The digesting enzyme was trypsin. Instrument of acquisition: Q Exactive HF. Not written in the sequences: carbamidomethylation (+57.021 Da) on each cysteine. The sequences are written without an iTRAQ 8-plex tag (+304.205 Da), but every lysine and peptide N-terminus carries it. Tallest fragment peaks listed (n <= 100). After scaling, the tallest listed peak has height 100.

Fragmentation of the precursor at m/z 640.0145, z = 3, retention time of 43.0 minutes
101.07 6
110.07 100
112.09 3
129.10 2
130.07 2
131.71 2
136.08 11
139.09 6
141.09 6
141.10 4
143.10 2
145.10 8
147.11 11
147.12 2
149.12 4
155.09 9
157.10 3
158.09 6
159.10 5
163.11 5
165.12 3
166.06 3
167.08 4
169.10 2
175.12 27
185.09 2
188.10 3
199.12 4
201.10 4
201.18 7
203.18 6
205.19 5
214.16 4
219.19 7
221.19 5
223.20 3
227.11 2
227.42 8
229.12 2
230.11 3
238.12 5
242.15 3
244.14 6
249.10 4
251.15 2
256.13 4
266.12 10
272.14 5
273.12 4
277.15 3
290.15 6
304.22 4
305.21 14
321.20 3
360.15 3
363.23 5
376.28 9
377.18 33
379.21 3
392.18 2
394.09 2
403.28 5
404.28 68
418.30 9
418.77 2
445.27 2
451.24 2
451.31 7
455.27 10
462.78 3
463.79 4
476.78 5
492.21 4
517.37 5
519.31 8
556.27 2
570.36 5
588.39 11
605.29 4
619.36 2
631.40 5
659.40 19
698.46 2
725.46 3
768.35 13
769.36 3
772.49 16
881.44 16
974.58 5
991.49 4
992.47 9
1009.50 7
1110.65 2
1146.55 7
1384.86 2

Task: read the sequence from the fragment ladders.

With a charge of 3+, the precursor at m/z 640.0145 amounts to 1917.022 Da as a neutral molecule.

y series, reading in from the C-terminus, initial value water plus a proton (19.018):
y1 175.12: +156.10 = R
y2 290.15: +115.03 = maybe D
y3 377.18: +87.03 = S
y4 492.21: +115.03 = D
y5 605.29: +113.08 = L/I
y6 768.35: +163.06 = Y
y7 881.44: +113.09 = L/I
y8 1009.50: +128.06 = Q
y9 1146.55: +137.05 = H
Last y ion to MH+: 771.48 = residues not identified by this step

Take a proton (1.007) as the start and read the b series from the N-terminus:
b1 404.28: +403.27 = V with the terminal +304.21
b ion 659.40: +255.12 = residues not identified by this step
b ion 772.49: +113.09 = L/I

Putting the steps together: V[gap 255.12]LHQLYLDS[gap 115.03]R. This is not a full sequence. Leu and Ile weigh the same, so both are written L.

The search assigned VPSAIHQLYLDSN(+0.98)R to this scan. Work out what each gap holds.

255.12 Da is PSA, whose residues add up to 255.122.
115.03 Da is N(+0.98), whose residues add up to 115.027.
Total: 1917.026 Da calculated, 1917.022 Da from the precursor.

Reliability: very strong
Marked peaks: 110.07 (Imm-H), 404.28 (b1), 377.18 (y3), 175.12 (y1), 659.40 (b4), 772.49 (b5), 881.44 (y7), 768.35 (y6), 136.08 (Imm-Y), 455.27 (b6²⁺), 266.12 (int(HQ)), 376.28 (a1), 992.47 (y8-NH3), 519.31 (b7²⁺), 1009.50 (y8), 1146.55 (y9), 101.07 (Imm-Q), 290.15 (y2), 158.09 (y1-NH3), 272.14 (y2-H2O), 238.12 (int(PSA-H2O)), 570.36 (b3-H2O), 256.13 (int(PSA)), 214.16 (int(QL-CO)), 605.29 (y5), 167.08 (int(PS-H2O)), 492.21 (y4), 273.12 (y2-NH3), 991.49 (y8-H2O), 360.15 (y3-NH3), 379.21 (int(IHQ)), 112.09 (Imm-R-NH3), 157.10 (int(PS-CO)), 242.15 (int(QL)), 277.15 (int(LY)), 185.09 (int(PS)), 251.15 (int(IH)), 392.18 (int(YLD)), 229.12 (int(LD))